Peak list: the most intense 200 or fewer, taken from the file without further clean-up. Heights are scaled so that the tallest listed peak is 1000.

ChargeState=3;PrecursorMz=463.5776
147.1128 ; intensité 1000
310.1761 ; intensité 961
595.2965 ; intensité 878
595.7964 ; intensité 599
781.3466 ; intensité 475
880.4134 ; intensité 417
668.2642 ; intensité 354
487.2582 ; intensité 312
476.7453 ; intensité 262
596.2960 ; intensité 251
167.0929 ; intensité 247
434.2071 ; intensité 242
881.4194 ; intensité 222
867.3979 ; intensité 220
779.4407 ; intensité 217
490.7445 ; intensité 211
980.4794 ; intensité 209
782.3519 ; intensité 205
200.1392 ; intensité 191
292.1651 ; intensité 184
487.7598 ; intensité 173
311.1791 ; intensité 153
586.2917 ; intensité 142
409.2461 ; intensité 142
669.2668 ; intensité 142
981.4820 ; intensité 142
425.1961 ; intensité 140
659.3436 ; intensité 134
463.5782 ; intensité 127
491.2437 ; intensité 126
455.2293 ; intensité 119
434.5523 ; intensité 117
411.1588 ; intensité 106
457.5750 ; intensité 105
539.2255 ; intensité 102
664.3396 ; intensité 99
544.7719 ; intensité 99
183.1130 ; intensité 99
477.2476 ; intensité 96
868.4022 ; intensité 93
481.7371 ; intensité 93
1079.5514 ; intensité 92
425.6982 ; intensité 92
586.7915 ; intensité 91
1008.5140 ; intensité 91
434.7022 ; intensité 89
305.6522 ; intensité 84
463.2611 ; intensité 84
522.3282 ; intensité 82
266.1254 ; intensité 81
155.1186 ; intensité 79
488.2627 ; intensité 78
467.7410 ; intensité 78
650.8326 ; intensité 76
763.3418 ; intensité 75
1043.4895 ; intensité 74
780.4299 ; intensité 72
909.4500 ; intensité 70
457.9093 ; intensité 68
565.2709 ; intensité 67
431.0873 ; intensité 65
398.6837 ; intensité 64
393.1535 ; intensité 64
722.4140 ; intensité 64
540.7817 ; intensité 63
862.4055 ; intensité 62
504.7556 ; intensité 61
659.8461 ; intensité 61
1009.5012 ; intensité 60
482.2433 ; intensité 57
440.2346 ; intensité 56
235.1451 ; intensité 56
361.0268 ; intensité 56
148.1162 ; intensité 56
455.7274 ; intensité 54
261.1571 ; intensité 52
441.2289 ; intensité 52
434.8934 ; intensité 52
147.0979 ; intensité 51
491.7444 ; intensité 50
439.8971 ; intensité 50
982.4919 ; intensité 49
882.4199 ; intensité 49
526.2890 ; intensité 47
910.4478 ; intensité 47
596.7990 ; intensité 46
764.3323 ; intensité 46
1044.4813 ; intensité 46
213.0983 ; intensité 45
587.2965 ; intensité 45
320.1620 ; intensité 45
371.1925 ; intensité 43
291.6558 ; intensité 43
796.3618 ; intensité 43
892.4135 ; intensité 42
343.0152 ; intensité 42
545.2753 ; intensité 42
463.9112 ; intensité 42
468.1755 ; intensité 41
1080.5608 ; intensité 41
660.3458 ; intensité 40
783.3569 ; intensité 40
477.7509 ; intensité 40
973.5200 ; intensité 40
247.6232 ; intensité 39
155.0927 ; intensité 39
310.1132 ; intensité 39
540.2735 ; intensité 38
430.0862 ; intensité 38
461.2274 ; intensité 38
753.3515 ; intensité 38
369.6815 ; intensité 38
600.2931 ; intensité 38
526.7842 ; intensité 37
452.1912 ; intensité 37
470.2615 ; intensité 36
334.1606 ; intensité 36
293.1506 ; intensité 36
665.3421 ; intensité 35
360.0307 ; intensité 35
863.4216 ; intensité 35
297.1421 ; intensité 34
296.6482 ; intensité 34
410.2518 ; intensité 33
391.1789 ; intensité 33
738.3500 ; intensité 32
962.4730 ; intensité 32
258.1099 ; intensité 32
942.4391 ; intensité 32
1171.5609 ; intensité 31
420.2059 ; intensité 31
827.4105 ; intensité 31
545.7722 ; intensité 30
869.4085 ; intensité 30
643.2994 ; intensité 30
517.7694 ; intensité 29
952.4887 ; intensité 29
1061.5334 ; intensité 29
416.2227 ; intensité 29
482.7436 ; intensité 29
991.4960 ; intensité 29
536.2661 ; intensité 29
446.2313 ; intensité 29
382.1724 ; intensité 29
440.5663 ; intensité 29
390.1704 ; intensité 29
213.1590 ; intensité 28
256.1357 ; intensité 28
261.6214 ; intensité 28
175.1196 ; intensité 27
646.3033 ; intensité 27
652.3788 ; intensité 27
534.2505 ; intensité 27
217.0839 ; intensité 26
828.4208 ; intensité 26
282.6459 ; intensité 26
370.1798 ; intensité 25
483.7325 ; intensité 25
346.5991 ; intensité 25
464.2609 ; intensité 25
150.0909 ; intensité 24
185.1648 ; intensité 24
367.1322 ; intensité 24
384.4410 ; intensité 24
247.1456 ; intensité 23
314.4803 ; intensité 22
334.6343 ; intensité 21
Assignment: AKTDH[Carbamidomethyl]GAEIVYK
Match probability: 90%
Lower-ranked matches: nothing close
Modified residues: carbamidomethylation on H5 | Calculated mass: 1387.7096 Da | Mass error: +1.0 ppm | Matched intensity: 60% | Backbone bonds with an ion: 11 of 11 | Stretches of unproven order: none
What each peak is: 147.1128 is y1, 310.1761 is y2, 409.2461 is y3, 522.3282 is y4, 722.4140 is y6, 779.4407 is y7, 973.5200 is y8, 487.2582 is y8 2+, 544.7719 is y9 2+, 595.2965 is y10 2+, 659.3436 is y11 2+, 439.8971 is y11 3+, 200.1392 is b2, 305.6522 is b5 2+, 334.1606 is b6 2+, 738.3500 is b7, 369.6815 is b7 2+, 867.3979 is b8, 434.2071 is b8 2+, 980.4794 is b9, 490.7445 is b9 2+, 1079.5514 is b10, 540.2735 is b10 2+, 292.1651 is y2-H2O, 293.1506 is y2-NH3, 536.2661 is y9-NH3 2+, 1171.5609 is y10-H2O, 586.2917 is y10-H2O 2+, 650.8326 is y11-NH3 2+, 183.1130 is b2-NH3, 296.6482 is b5-H2O 2+, 297.1421 is b5-NH3 2+, 425.1961 is b8-H2O 2+, 962.4730 is b9-H2O, 481.7371 is b9-H2O 2+, 1061.5334 is b10-H2O, 952.4887 is a9, 457.5750 is parent-H2O 3+, 463.5782 is parent 3+, 185.1648 is internal IV-CO, 213.1590 is internal IV, 217.0839 is internal TD, 258.1099 is internal GAE, 310.1132 is internal DH[Carbamidomethyl], 371.1925 is internal GAEI, 452.1912 is internal H[Carbamidomethyl]GAE, 148.1162 is y1 isotope, 311.1791 is y2 isotope, 370.1798 is b7 2+ isotope, 410.2518 is y3 isotope, 425.6982 is b8-H2O 2+ isotope, 440.2346 is y11 3+ isotope, 440.5663 is y11 3+ 2nd isotope, 457.9093 is parent-H2O 3+ isotope, 463.9112 is parent 3+ isotope, 482.2433 is b9-H2O 2+ isotope, 482.7436 is b9-H2O 2+ 2nd isotope, 487.7598 is y8 2+ isotope, 488.2627 is y8 2+ 2nd isotope, 491.2437 is b9 2+ isotope, 491.7444 is b9 2+ 2nd isotope, 545.2753 is y9 2+ isotope, 545.7722 is y9 2+ 2nd isotope, 586.7915 is y10-H2O 2+ isotope, 587.2965 is y10-H2O 2+ 2nd isotope, 595.7964 is y10 2+ isotope, 596.2960 is y10 2+ 2nd isotope, 596.7990 is y10 2+ 3rd isotope, 659.8461 is y11 2+ isotope, 660.3458 is y11 2+ 2nd isotope, 868.4022 is b8 isotope, 869.4085 is b8 2nd isotope, 981.4820 is b9 isotope, 982.4919 is b9 2nd isotope, 1080.5608 is b10 isotope

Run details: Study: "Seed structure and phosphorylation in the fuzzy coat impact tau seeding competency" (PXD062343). Taxonomy: Homo sapiens. The peptides result from digestion with trypsin. Which instrument and fragmentation? Orbitrap Exploris 480 and HCD.